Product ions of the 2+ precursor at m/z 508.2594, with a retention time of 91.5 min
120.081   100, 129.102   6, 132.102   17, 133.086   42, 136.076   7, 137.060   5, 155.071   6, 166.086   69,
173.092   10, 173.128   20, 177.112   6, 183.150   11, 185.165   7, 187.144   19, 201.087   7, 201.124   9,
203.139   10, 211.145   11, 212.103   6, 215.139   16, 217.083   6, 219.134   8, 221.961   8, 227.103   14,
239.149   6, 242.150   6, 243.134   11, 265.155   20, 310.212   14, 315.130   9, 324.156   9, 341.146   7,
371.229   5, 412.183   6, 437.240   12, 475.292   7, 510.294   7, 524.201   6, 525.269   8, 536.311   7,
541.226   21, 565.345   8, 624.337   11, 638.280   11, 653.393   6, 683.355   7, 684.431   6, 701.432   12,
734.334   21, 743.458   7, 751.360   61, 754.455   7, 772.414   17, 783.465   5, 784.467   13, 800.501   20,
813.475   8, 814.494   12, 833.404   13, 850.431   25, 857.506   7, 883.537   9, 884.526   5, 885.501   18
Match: AENPEPLVF
Confidence: near certain
Modifications: none | Formula: C47H70N10O15 | Monoisotopic mass: 1014.5022 Da | Error: +2.0 ppm | Source protein: Cadherin-17 (CDH17, Q12864) | Protein positions: 533-541 | Species: Homo sapiens | Measured neutral mass: 1014.504 Da | Residues whose order the peaks leave open: A1-E2
Annotated peaks: y1 = 166.086, y2 = 265.155, y4 = 475.292, b2 = 201.087, b3 = 315.130, b4 = 412.183, b5 = 541.226, b6 = 638.280, b7 = 751.360, b8 = 850.431, b5-NH3 = 524.201, b7-NH3 = 734.334, b8-NH3 = 833.404, a2 = 173.092, internal-PL-CO = 183.150, internal-PL = 211.145, internal-NP = 212.103, internal-PE = 227.103, internal-PLV = 310.212, internal-PEP = 324.156, internal-ENP = 341.146, internal-PEPL = 437.240, internal-PEPLV = 536.311, immonium F = 120.081

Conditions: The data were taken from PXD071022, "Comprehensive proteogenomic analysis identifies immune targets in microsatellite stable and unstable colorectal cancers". The sample under study is from Homo sapiens. Conditions of this sample: material: primary tumor tissue (colon); clinical group: colorectal adenocarcinoma; extract: HLA class I peptides (W6/32 immunoprecipitation). A protease was not used on the sample before the peptides were measured. The instrument used was Orbitrap Ascend.